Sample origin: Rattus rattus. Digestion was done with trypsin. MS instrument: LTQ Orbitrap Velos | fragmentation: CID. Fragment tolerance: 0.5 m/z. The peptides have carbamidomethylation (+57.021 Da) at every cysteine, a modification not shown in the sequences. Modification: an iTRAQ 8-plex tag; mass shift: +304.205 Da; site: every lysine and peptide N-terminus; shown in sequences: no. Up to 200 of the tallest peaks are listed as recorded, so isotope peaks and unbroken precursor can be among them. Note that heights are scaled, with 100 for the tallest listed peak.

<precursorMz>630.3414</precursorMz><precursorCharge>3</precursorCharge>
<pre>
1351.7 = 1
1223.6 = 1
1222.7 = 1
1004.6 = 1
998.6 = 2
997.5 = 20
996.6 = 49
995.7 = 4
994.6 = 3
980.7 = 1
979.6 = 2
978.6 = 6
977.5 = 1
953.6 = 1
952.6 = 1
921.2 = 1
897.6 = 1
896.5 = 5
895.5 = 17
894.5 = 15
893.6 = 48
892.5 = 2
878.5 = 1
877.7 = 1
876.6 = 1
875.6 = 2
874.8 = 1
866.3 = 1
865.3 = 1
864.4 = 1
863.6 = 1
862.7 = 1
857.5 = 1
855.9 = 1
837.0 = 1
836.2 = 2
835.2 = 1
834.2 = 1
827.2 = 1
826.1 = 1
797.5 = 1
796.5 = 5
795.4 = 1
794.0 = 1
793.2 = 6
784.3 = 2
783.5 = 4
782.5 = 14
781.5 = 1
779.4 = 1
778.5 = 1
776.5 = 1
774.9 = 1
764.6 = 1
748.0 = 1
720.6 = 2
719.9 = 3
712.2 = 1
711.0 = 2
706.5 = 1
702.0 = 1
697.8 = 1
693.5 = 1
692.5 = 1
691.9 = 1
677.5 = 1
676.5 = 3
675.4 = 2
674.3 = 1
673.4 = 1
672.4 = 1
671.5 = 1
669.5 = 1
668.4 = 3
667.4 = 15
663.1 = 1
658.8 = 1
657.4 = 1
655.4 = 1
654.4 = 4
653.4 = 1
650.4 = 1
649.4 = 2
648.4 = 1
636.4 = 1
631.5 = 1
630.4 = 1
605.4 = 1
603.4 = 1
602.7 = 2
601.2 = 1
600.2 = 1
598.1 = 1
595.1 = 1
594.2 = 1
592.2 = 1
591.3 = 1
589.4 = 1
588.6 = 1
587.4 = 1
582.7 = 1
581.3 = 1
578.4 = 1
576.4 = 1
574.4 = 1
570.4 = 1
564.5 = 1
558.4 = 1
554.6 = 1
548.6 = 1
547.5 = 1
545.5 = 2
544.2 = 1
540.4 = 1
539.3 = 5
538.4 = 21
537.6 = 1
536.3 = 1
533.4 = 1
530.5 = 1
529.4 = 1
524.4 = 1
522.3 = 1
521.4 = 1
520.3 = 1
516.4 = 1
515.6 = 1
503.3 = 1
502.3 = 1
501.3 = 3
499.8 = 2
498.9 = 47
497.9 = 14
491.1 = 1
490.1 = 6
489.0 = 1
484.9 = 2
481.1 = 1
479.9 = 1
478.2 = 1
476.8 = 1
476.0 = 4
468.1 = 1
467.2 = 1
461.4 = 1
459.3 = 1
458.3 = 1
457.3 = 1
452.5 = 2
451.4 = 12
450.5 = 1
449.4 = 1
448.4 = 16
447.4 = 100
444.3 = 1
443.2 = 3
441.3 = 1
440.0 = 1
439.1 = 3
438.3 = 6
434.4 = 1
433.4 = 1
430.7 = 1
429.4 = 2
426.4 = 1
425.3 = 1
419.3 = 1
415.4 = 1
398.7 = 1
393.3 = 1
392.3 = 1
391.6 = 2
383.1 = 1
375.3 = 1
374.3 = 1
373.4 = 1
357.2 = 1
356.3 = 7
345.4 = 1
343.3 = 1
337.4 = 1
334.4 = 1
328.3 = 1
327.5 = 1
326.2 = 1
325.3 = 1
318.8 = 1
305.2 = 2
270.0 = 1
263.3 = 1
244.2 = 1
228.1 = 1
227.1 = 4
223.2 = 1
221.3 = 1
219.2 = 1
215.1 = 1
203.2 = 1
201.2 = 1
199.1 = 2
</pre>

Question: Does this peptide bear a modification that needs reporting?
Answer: None.

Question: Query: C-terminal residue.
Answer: Lysine, i.e. K.

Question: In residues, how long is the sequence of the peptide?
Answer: 11 residues long.

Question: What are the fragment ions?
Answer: 451.4 -> y1, 538.4 -> y2, 667.4 -> y3, 796.5 -> y4, 893.6 -> y5, 447.4 -> y5(2+), 994.6 -> y6, 497.9 -> y6(2+), 654.4 -> b3, 782.5 -> b4, 895.5 -> b5, 996.6 -> b6, 498.9 -> b6(2+), 719.9 -> b10(2+), 875.6 -> y5-H2O, 438.3 -> y5-H2O(2+), 978.6 -> b6-H2O, 711.0 -> b10-H2O(2+), 452.5 -> y1 isotope, 655.4 -> b3 isotope, 668.4 -> y3 isotope, 783.5 -> b4 isotope, 797.5 -> y4 isotope, 876.6 -> y5-H2O isotope, 894.5 -> y5 isotope, 896.5 -> b5 isotope, 997.5 -> b6 isotope

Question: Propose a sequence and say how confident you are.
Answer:
1. SFDQLTPEESK [99%]

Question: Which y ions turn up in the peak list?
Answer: y1, y2, y3, y4, y5 and y6.

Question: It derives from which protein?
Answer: Calumenin (Calu, A6IEC6, Rattus norvegicus), residues 60 to 70.